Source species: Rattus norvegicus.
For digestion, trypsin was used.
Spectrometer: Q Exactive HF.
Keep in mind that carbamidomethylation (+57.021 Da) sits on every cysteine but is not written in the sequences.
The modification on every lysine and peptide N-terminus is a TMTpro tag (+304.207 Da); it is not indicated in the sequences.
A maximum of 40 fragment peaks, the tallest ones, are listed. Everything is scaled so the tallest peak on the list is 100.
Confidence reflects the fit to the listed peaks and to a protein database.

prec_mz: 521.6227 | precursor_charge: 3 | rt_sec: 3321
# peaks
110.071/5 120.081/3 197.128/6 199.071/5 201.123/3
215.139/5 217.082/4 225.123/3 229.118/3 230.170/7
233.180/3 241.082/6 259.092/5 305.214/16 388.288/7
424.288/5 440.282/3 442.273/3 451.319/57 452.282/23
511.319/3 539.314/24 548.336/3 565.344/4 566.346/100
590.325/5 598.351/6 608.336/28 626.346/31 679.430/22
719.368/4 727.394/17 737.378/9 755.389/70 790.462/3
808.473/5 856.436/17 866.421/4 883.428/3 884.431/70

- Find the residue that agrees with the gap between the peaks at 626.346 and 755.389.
  Between the peaks lies a gap of 129.043, matching glutamate (E), for which the residue mass is 129.043.

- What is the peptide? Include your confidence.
  FSSEELDK - 99%

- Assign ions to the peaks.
  120.081 immonium F, 199.071 int SE-H2O, 201.123 int LD-CO, 217.082 int SE, 229.118 int LD, 241.082 int EE-H2O, 259.092 int EE, 305.214 cleaved tag, 424.288 a1, 451.319 y1, 452.282 b1, 511.319 a2, 539.314 b2, 548.336 y2-H2O, 566.346 y2, 598.351 a3, 608.336 b3-H2O, 626.346 b3, 679.430 y3, 727.394 a4, 737.378 b4-H2O, 755.389 b4, 790.462 y4-H2O, 808.473 y4, 856.436 a5, 866.421 b5-H2O, 884.431 b5

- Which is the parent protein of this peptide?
  Alpha-2-macroglobulin receptor-associated protein (Lrpap1, Q99068), residues 167 to 174.

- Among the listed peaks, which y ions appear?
  y1, y2, y3 and y4.

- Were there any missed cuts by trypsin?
  The peptide contains none.

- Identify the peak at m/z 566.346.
  m/z 566.346 is assigned as y2, that is, the last 2 residues (DK), charge 1+.